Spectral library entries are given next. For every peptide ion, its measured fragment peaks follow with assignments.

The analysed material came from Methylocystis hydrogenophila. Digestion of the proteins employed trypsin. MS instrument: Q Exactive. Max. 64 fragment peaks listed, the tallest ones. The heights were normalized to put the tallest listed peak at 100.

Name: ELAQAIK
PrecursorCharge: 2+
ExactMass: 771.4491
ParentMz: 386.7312
msms:
  - [60.045, 1]
  - [69.206, 4]
  - [70.066, 2]
  - [72.082, 13]
  - [84.045, 20, "E-H2O immonium"]
  - [84.082, 13, "K-NH3 immonium"]
  - [86.097, 60, "L/I immonium"]
  - [89.071, 13]
  - [97.466, 2]
  - [101.071, 18, "Q immonium"]
  - [102.055, 10, "a1"]
  - [110.071, 1]
  - [129.066, 7]
  - [129.102, 16, "y1-H2O"]
  - [130.086, 26, "y1-NH3"]
  - [141.066, 7]
  - [147.113, 66, "y1"]
  - [157.134, 9, "int. LA-CO"]
  - [170.118, 2]
  - [175.119, 2]
  - [183.077, 6]
  - [185.129, 6, "int. LA"]
  - [197.128, 100]
  - [200.086, 2]
  - [200.103, 31, "int. AQ"]
  - [215.139, 50, "a2"]
  - [221.145, 2]
  - [225.123, 18, "b2-H2O"]
  - [226.120, 1]
  - [230.150, 2, "y4^2"]
  - [243.134, 5, "b2"]
  - [248.642, 5]
  - [257.155, 12, "y5-NH3^2"]
  - [260.197, 21, "y2"]
  - [265.669, 10, "y5^2"]
  - [268.166, 8]
  - [271.140, 28, "int. AQA"]
  - [296.161, 15, "b3-H2O"]
  - [299.619, 1]
  - [313.187, 13, "int. LAQ"]
  - [313.618, 3]
  - [313.697, 4, "y6-NH3^2"]
  - [322.211, 1, "y6^2"]
  - [322.623, 2]
  - [331.195, 2]
  - [331.234, 49, "y3"]
  - [342.129, 2]
  - [347.120, 3]
  - [356.230, 4]
  - [364.141, 15]
  - [378.139, 4]
  - [384.224, 5, "int. LAQA"]
  - [424.218, 14, "b4-H2O"]
  - [436.229, 2]
  - [441.282, 5, "y4-H2O"]
  - [442.265, 27, "y4-NH3"]
  - [450.237, 1]
  - [459.292, 23, "y4"]
  - [495.246, 8]
  - [507.269, 1]
  - [513.304, 12, "y5-NH3"]
  - [530.330, 73, "y5"]
  - [546.297, 4]
  - [643.415, 4, "y6"]
Certainty: 99%

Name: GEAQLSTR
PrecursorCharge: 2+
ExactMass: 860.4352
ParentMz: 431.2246
msms:
  - [70.066, 19]
  - [72.082, 37]
  - [73.048, 5]
  - [74.061, 10, "T immonium"]
  - [84.045, 17, "E-H2O immonium"]
  - [84.081, 22]
  - [86.097, 30, "L/I immonium"]
  - [89.072, 15]
  - [98.985, 4]
  - [101.072, 14, "Q immonium"]
  - [102.055, 19, "E immonium"]
  - [110.072, 22]
  - [112.087, 4, "R-NH3 immonium"]
  - [115.087, 4]
  - [120.081, 13]
  - [124.039, 6]
  - [129.102, 49]
  - [130.087, 7]
  - [136.076, 9]
  - [141.066, 35]
  - [143.118, 5]
  - [145.097, 19]
  - [147.113, 10]
  - [158.093, 4, "y1-NH3"]
  - [159.076, 76, "a2"]
  - [171.149, 8]
  - [173.092, 30]
  - [173.129, 5, "int. LS-CO"]
  - [175.119, 24, "y1"]
  - [183.077, 13]
  - [185.166, 4]
  - [187.071, 99, "b2"]
  - [195.088, 5]
  - [197.129, 6]
  - [199.144, 4]
  - [200.103, 38, "int. AQ"]
  - [201.124, 6, "int. LS"]
  - [215.139, 13]
  - [240.098, 4, "b3-H2O"]
  - [244.092, 4]
  - [258.109, 18, "b3"]
  - [272.160, 9]
  - [275.135, 9]
  - [276.168, 14, "y2"]
  - [293.669, 21, "y5-H2O^2"]
  - [304.162, 5]
  - [311.135, 7]
  - [321.167, 6]
  - [329.679, 7, "y6-NH3^2"]
  - [361.027, 15]
  - [363.199, 59, "y3"]
  - [390.211, 7]
  - [476.283, 100, "y4"]
  - [491.259, 19]
  - [517.738, 5]
  - [568.345, 12]
  - [587.316, 18, "y5-NH3"]
  - [590.326, 18]
  - [604.341, 39, "y5"]
  - [620.294, 4]
  - [640.344, 4]
  - [658.352, 6, "y6-NH3"]
  - [675.378, 68, "y6"]
  - [689.394, 11]
Certainty: 99%

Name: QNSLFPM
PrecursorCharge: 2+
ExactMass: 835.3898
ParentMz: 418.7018
msms:
  - [70.066, 100, "P immonium"]
  - [71.086, 2]
  - [72.082, 3]
  - [84.045, 3, "Q-NH3 immonium"]
  - [86.097, 21, "L/I immonium"]
  - [101.071, 5, "a1"]
  - [104.053, 2, "M immonium"]
  - [120.081, 23, "F immonium"]
  - [149.023, 2]
  - [150.059, 6, "y1"]
  - [175.119, 2]
  - [201.105, 2]
  - [201.123, 2, "int. SL"]
  - [225.098, 2, "b2-H2O"]
  - [226.083, 3, "b2-NH3"]
  - [243.109, 8, "b2"]
  - [247.111, 76, "y2"]
  - [276.134, 2]
  - [295.103, 2]
  - [312.130, 7, "b3-H2O"]
  - [313.113, 5, "b3-NH3"]
  - [315.166, 4, "int. NSL"]
  - [330.142, 8, "b3"]
  - [330.178, 1]
  - [380.194, 4]
  - [381.176, 3]
  - [396.711, 1]
  - [397.219, 3]
  - [398.204, 5]
  - [407.203, 4]
  - [408.190, 3]
  - [415.229, 2, "a4"]
  - [425.214, 10, "b4-H2O"]
  - [426.198, 5, "b4-NH3"]
  - [443.225, 7, "b4"]
  - [544.287, 3]
  - [545.277, 2]
  - [562.301, 3, "a5"]
  - [572.283, 6, "b5-H2O"]
  - [573.276, 2]
  - [590.295, 3, "b5"]
Certainty: 98%

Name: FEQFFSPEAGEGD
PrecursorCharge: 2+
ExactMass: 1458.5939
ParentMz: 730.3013
msms:
  - [101.071, 37, "Q immonium"]
  - [102.055, 25, "E immonium"]
  - [110.072, 17]
  - [120.081, 80, "F immonium"]
  - [129.066, 18]
  - [129.102, 15]
  - [134.045, 51, "y1"]
  - [147.113, 19]
  - [157.134, 32]
  - [159.076, 16]
  - [173.056, 14, "y2-H2O"]
  - [173.128, 14]
  - [175.119, 30]
  - [185.128, 43]
  - [187.071, 49]
  - [191.066, 63, "y2"]
  - [227.103, 32]
  - [240.098, 12, "int. EAG-H2O"]
  - [244.092, 22, "int. GEG"]
  - [249.124, 24, "a2"]
  - [258.108, 32, "int. EAG"]
  - [268.166, 15]
  - [276.134, 16]
  - [277.118, 44, "b2"]
  - [295.143, 20]
  - [298.141, 30, "int. PEA"]
  - [303.202, 17]
  - [314.135, 14, "int. SPE"]
  - [359.120, 15, "y4-H2O"]
  - [385.173, 14, "int. SPEA"]
  - [387.168, 16, "b3-H2O"]
  - [405.177, 58, "b3"]
  - [442.197, 14]
  - [448.167, 25, "y5"]
  - [471.188, 16]
  - [484.202, 29, "int. PEAGE"]
  - [513.340, 70]
  - [528.238, 15]
  - [552.245, 22, "b4"]
  - [562.742, 19]
  - [571.237, 19]
  - [615.404, 17]
  - [630.353, 13]
  - [642.382, 20]
  - [656.248, 16, "y7-H2O"]
  - [668.320, 21]
  - [674.263, 100, "y7"]
  - [720.936, 16]
  - [721.432, 22]
  - [745.382, 22]
  - [755.347, 13]
  - [761.291, 35, "y8"]
  - [789.451, 35]
  - [812.364, 13]
  - [858.477, 17]
  - [860.486, 38]
  - [931.525, 52]
  - [945.496, 22]
  - [1046.545, 26]
  - [1124.469, 23]
  - [1125.484, 24]
  - [1142.485, 19]
  - [1143.496, 20]
  - [1161.581, 34]
Certainty: 99%

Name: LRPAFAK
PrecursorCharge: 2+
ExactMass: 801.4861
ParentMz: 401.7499
msms:
  - [69.521, 5]
  - [70.066, 13, "P immonium"]
  - [72.081, 18]
  - [84.045, 2]
  - [84.081, 74, "K-NH3 immonium"]
  - [86.097, 47, "L/I immonium"]
  - [88.040, 6]
  - [101.071, 2]
  - [101.108, 6, "K immonium"]
  - [115.087, 2]
  - [120.081, 29, "F immonium"]
  - [129.102, 100, "y1-H2O"]
  - [130.086, 55, "y1-NH3"]
  - [136.076, 2]
  - [147.113, 81, "y1"]
  - [156.113, 2]
  - [159.077, 2]
  - [169.097, 5, "int. PA"]
  - [169.134, 2]
  - [175.119, 12]
  - [185.165, 7]
  - [186.124, 5]
  - [197.128, 2]
  - [199.180, 9]
  - [200.139, 8, "y2-H2O"]
  - [201.124, 3, "y2-NH3"]
  - [211.143, 2]
  - [218.150, 25, "y2"]
  - [227.176, 5]
  - [244.166, 4]
  - [249.124, 5]
  - [253.166, 34, "b2-NH3"]
  - [264.146, 2]
  - [267.158, 3, "y5^2"]
  - [270.192, 21, "b2"]
  - [279.181, 14]
  - [286.188, 2]
  - [288.204, 2]
  - [293.179, 2, "b5^2"]
  - [309.192, 4]
  - [316.165, 2, "int. PAF"]
  - [328.702, 1]
  - [365.216, 2, "y3"]
  - [387.203, 2, "int. PAFA"]
  - [392.752, 2]
  - [416.261, 6]
  - [421.259, 2, "b4-NH3"]
  - [438.283, 21, "b4"]
  - [474.241, 2]
  - [527.281, 6]
  - [533.310, 14, "y5"]
  - [557.356, 18, "a5"]
  - [560.323, 2]
  - [561.306, 2]
  - [572.352, 2]
  - [574.284, 1]
  - [575.288, 5]
  - [585.351, 50, "b5"]
  - [589.333, 2]
  - [617.375, 6]
  - [628.392, 37, "a6"]
  - [656.388, 38, "b6"]
  - [673.416, 5]
  - [674.396, 11]
Certainty: 85%

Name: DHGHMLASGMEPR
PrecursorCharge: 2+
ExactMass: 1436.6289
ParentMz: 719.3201
msms:
  - [110.072, 27, "H immonium"]
  - [129.102, 10]
  - [136.076, 3]
  - [147.113, 7]
  - [167.093, 6, "int. HG-CO"]
  - [175.119, 13, "y1"]
  - [195.088, 23, "int. HG"]
  - [225.098, 13, "a2"]
  - [235.082, 7, "b2-H2O"]
  - [236.067, 12]
  - [237.350, 3]
  - [253.093, 87, "b2"]
  - [255.146, 13, "y2-NH3"]
  - [269.106, 3, "int. HM"]
  - [272.172, 100, "y2"]
  - [276.155, 3]
  - [292.104, 8, "b3-H2O"]
  - [305.180, 3]
  - [310.115, 44, "b3"]
  - [314.136, 7]
  - [326.129, 15, "int. GHM"]
  - [332.148, 2, "int. HGH"]
  - [360.139, 3]
  - [382.190, 3, "int. HML"]
  - [401.168, 3]
  - [401.215, 3, "y3"]
  - [419.178, 23, "a4"]
  - [430.151, 3]
  - [439.213, 3, "int. GHML"]
  - [447.174, 40, "b4"]
  - [502.211, 3]
  - [510.249, 3]
  - [550.218, 14, "a5"]
  - [560.203, 3, "b5-H2O"]
  - [561.291, 3]
  - [564.768, 33, "y10^2"]
  - [573.263, 3]
  - [575.760, 12]
  - [578.215, 27, "b5"]
  - [589.277, 17, "y5"]
  - [593.278, 28, "y11^2"]
  - [652.802, 10, "y12-H2O^2"]
  - [661.809, 77, "y12^2"]
  - [663.299, 3, "a6"]
  - [666.803, 3]
  - [673.286, 3, "b6-H2O"]
  - [676.309, 44, "y6"]
  - [679.811, 13]
  - [691.297, 21, "b6"]
  - [701.355, 7]
  - [701.802, 44]
  - [710.317, 44, "p-H2O^2"]
  - [747.345, 60, "y7"]
  - [762.335, 14, "b7"]
  - [860.430, 79, "y8"]
  - [991.471, 86, "y9"]
  - [1037.433, 6, "b10"]
  - [1051.439, 3]
  - [1087.524, 3]
  - [1128.533, 44, "y10"]
  - [1148.474, 3]
  - [1150.509, 3]
  - [1166.471, 27, "b11"]
  - [1185.551, 75, "y11"]
Certainty: 99%